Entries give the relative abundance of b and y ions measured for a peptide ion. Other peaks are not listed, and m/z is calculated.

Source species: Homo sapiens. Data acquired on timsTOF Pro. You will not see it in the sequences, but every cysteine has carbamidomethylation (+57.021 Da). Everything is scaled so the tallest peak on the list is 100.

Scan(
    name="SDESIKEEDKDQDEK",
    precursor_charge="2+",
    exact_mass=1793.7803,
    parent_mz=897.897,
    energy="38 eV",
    mz=[276.155, 391.182, 419.141, 519.241, 634.268, 660.320, 762.363, 877.390, 918.405, 1033.432, 1135.475, 1161.527, 1263.570],
    intensity=[61.2, 98.7, 100.0, 68.8, 37.5, 93.8, 72.5, 62.5, 62.5, 35.0, 30.0, 51.3, 53.8],
    assignment=["y2", "y3", "b4", "y4", "y5", "b6", "y6", "y7", "b8", "b9", "y9", "b10", "y10"]
)

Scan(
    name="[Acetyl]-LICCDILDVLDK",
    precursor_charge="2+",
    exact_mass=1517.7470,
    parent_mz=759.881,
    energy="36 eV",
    mz=[262.140, 269.186, 375.224, 429.217, 474.292, 589.319, 702.403, 704.274, 815.487, 817.358, 930.442, 930.514, 1090.545, 1250.576],
    intensity=[52.0, 49.7, 100.0, 48.0, 57.6, 20.3, 31.1, 29.4, 26.0, 40.1, 22.0, 28.2, 42.4, 41.2],
    assignment=["y2", "b2", "y3", "b3", "y4", "y5", "y6", "b5", "y7", "b6", "b7", "y8", "y9", "y10"]
)

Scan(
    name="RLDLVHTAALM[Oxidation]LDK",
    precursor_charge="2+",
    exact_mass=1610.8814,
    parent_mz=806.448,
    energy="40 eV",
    mz=[270.192, 375.224, 385.219, 498.303, 522.259, 597.372, 635.343, 706.380, 734.431, 777.417, 835.478, 878.465, 977.553, 1015.524, 1090.637],
    intensity=[59.0, 47.4, 100.0, 91.0, 34.6, 62.8, 39.7, 79.5, 33.3, 71.8, 42.3, 60.3, 83.3, 61.5, 12.8],
    assignment=["b2", "y3", "b3", "b4", "y4", "b5", "y5", "y6", "b6", "y7", "b7", "y8", "b9", "y9", "b10"]
)

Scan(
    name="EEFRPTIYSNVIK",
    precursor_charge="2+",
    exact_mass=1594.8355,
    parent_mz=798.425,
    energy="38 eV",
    mz=[260.197, 359.265, 473.308, 560.340, 562.262, 723.404, 760.362, 873.446, 1123.542, 1237.585],
    intensity=[79.3, 100.0, 50.0, 27.2, 73.9, 58.7, 43.5, 10.9, 57.6, 25.0],
    assignment=["y2", "y3", "y4", "y5", "b4", "y6", "b6", "b7", "b9", "b10"]
)

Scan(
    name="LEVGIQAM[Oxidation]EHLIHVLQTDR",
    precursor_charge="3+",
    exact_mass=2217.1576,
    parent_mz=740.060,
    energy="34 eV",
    mz=[243.134, 290.146, 342.202, 399.224, 512.308, 519.252, 616.349, 632.336, 640.366, 675.858, 731.405, 754.388, 789.906, 853.936, 868.464, 910.478, 914.493, 938.989, 981.548, 987.482, 988.523, 1053.044],
    intensity=[100.0, 63.6, 39.0, 100.0, 42.4, 49.1, 46.6, 40.7, 17.8, 40.7, 9.3, 33.1, 40.7, 25.4, 60.2, 94.9, 28.8, 61.9, 39.8, 43.2, 74.6, 39.8],
    assignment=["b2", "y2", "b3", "b4", "b5", "y4", "y10^2+", "y5", "b6", "b12^2+", "y6", "y12^2+", "y13^2+", "y14^2+", "y7", "y15^2+", "b16^2+", "y16^2+", "y8", "b9", "y17^2+", "y18^2+"]
)

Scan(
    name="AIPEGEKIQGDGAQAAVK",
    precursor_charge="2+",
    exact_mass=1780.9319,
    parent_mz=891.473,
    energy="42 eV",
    mz=[317.218, 468.245, 516.314, 644.373, 725.383, 816.421, 838.467, 944.480, 1057.564, 1138.574, 1185.659, 1371.723, 1500.765],
    intensity=[70.0, 61.2, 41.3, 80.0, 100.0, 43.8, 31.2, 15.0, 45.0, 30.0, 61.2, 32.5, 37.5],
    assignment=["y3", "b5", "y5", "y7", "b7", "y9", "b8", "y10", "y11", "b11", "y12", "y14", "y15"]
)

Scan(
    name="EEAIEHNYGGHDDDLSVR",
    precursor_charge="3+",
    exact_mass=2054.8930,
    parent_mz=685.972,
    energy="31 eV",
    mz=[259.092, 274.187, 330.130, 361.219, 443.214, 474.303, 478.725, 507.236, 522.225, 535.747, 572.256, 589.330, 617.278, 619.265, 674.300, 676.779, 704.357, 709.315, 734.292, 742.829, 791.806, 807.351, 819.384, 823.358, 848.348, 863.893, 891.864, 899.411, 956.443, 963.932, 986.421, 1013.465, 1043.443, 1070.486, 1100.464, 1233.549, 1347.592],
    intensity=[28.2, 3.1, 43.8, 17.2, 13.3, 14.4, 36.2, 14.1, 8.2, 34.5, 15.3, 24.3, 23.4, 16.7, 57.3, 33.6, 36.2, 23.7, 18.9, 79.9, 12.1, 100.0, 48.3, 37.3, 19.5, 31.1, 21.2, 64.4, 20.9, 20.3, 14.7, 7.6, 8.2, 19.8, 16.4, 11.6, 9.9],
    assignment=["b2", "y2", "b3", "y3", "b4", "y4", "y8^2+", "y9^2+", "b9^2+", "y10^2+", "b5", "y5", "y11^2+", "b11^2+", "y12^2+", "b12^2+", "y6", "b6", "b13^2+", "y13^2+", "b14^2+", "y14^2+", "y7", "b7", "b15^2+", "y15^2+", "b16^2+", "y16^2+", "y8", "y17^2+", "b8", "y9", "b9", "y10", "b10", "y11", "y12"]
)

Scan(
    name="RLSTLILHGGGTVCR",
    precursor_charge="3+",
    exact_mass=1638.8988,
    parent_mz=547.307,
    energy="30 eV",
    mz=[286.182, 335.150, 422.198, 434.218, 458.272, 467.795, 478.740, 496.306, 524.817, 535.266, 535.282, 553.327, 571.356, 592.287, 603.851, 642.348, 649.309, 653.385, 684.440, 685.864, 706.330, 733.401, 742.406, 797.524, 843.389, 934.583, 956.473],
    intensity=[23.0, 11.0, 58.3, 7.4, 42.5, 20.0, 4.8, 11.8, 20.6, 13.4, 25.2, 12.4, 63.1, 20.2, 8.4, 5.2, 29.7, 11.8, 100.0, 21.4, 95.4, 16.2, 8.8, 49.3, 29.2, 8.0, 19.8],
    assignment=["b5^2+", "y2", "y8^2+", "y3", "b4", "b8^2+", "y9^2+", "b9^2+", "b10^2+", "y4", "y10^2+", "b11^2+", "b5", "y5", "b12^2+", "y12^2+", "y6", "b13^2+", "b6", "y13^2+", "y7", "b14^2+", "y14^2+", "b7", "y8", "b8", "y9"]
)

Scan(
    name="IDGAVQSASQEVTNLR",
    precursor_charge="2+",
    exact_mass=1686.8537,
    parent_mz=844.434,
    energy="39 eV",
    mz=[229.118, 286.140, 357.177, 671.336, 731.405, 742.373, 946.495, 957.464, 1017.532, 1104.564, 1232.623],
    intensity=[100.0, 67.3, 56.3, 48.2, 24.5, 62.7, 47.3, 49.1, 22.7, 40.9, 9.1],
    assignment=["b2", "b3", "b4", "b7", "y6", "b8", "y8", "b10", "y9", "y10", "y11"]
)

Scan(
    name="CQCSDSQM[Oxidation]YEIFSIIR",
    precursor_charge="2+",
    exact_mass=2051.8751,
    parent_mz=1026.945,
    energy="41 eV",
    mz=[289.096, 401.287, 449.127, 488.319, 536.159, 635.388, 651.186, 738.218, 748.472, 877.514, 1187.613, 1315.672, 1604.762],
    intensity=[80.3, 78.6, 45.3, 29.1, 36.7, 59.0, 100.0, 21.4, 8.5, 41.0, 80.3, 44.4, 47.0],
    assignment=["b2", "y3", "b3", "y4", "b4", "y5", "b5", "b6", "y6", "y7", "y9", "y10", "y13"]
)

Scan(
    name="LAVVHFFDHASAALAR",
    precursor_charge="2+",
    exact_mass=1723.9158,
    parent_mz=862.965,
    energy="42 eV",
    mz=[284.197, 430.277, 520.324, 588.346, 659.383, 667.393, 796.442, 814.461, 911.469, 929.488, 1058.538, 1066.547, 1137.584, 1205.606, 1342.665, 1441.734],
    intensity=[70.3, 41.8, 100.0, 17.1, 6.3, 43.0, 44.3, 8.9, 17.1, 17.7, 24.7, 20.9, 36.1, 24.0, 7.0, 15.8],
    assignment=["b3", "y4", "b5", "y6", "y7", "b6", "y8", "b7", "y9", "b8", "y10", "b9", "b10", "y11", "y12", "y13"]
)

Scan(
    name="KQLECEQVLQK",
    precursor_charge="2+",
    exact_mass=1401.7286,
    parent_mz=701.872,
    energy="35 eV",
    mz=[257.161, 275.171, 370.245, 388.255, 487.324, 499.287, 615.382, 744.425, 788.361, 904.456, 916.419, 1015.488, 1033.498, 1128.572, 1146.582, 1256.630, 1274.641],
    intensity=[44.1, 21.0, 71.3, 37.8, 16.1, 16.8, 36.4, 37.1, 7.7, 29.4, 14.7, 60.8, 7.0, 37.1, 51.0, 37.1, 100.0],
    assignment=["b2", "y2", "b3", "y3", "y4", "b4", "y5", "y6", "b6", "y7", "b7", "b8", "y8", "b9", "y9", "b10", "y10"]
)

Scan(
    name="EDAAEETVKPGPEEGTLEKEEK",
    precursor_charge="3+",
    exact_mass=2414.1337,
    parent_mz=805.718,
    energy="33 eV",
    mz=[245.077, 276.155, 316.114, 387.151, 388.213, 467.248, 516.194, 531.769, 533.293, 645.236, 662.336, 677.312, 721.854, 746.284, 785.902, 835.436, 845.352, 876.467, 885.960, 933.489, 950.481, 1005.979, 1015.002, 1050.521, 1062.531, 1070.500, 1086.039, 1127.521, 1143.553, 1353.617, 1482.659],
    intensity=[55.0, 55.0, 40.8, 58.3, 42.5, 63.3, 100.0, 45.8, 8.3, 8.3, 35.0, 35.8, 75.0, 40.0, 43.3, 68.3, 8.3, 32.5, 64.2, 18.3, 62.5, 68.3, 73.3, 22.5, 46.7, 57.5, 49.2, 39.2, 54.2, 17.5, 45.0],
    assignment=["b2", "y2", "b3", "b4", "y6^2+", "y8^2+", "b5", "y9^2+", "y4", "b6", "y5", "b13^2+", "y13^2+", "b7", "y14^2+", "y15^2+", "b8", "y7", "y16^2+", "y8", "y17^2+", "b19^2+", "y18^2+", "y19^2+", "y9", "b10", "y20^2+", "b11", "y21^2+", "b13", "b14"]
)